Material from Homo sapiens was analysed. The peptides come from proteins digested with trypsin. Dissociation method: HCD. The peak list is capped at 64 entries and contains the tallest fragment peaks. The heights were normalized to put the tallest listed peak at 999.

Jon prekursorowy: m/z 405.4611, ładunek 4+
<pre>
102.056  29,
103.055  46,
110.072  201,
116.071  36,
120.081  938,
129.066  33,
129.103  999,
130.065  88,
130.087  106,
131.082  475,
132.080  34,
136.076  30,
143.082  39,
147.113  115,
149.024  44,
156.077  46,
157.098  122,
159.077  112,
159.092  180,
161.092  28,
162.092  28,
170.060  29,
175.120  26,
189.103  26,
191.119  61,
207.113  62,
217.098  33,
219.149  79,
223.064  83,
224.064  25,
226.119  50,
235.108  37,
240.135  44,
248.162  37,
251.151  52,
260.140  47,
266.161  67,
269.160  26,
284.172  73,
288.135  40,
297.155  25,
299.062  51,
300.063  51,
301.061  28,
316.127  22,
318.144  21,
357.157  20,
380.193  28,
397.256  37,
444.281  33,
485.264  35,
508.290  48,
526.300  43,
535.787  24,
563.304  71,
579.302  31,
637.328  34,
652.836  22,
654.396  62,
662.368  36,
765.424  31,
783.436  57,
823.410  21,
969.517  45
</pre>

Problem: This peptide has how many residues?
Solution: 14 residues in total.

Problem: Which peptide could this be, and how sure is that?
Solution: GVSAFSTWEKELHK - 99%

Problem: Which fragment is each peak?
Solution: 129.103: a2+; 120.081: imm(F); 131.082: internal SA-CO; 110.072: imm(H); 159.092: imm(W); 157.098: b2+; 147.113: y1+; 159.077: internal SA; 130.087: y1-NH3+; 284.172: y2+; 266.161: y2-H2O+; 654.396: y5+; 207.113: internal FS-CO; 783.436: y6+; 251.151: internal LH; 226.119: b3-H2O+; 508.290: y4-H2O+; 260.140: internal TW-CO; 969.517: y7+; 526.300: y4+; 288.135: internal TW; 235.108: internal FS; 397.256: y3+; 485.264: y7++; 217.098: internal FS-H2O; 579.302: y9++; 765.424: y6-H2O+; 102.056: imm(E); 380.193: internal ELH; 297.155: b4-H2O+; 535.787: y8++; 316.127: internal WE; 652.836: y10++

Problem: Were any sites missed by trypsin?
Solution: Total missed: 1 (after K10).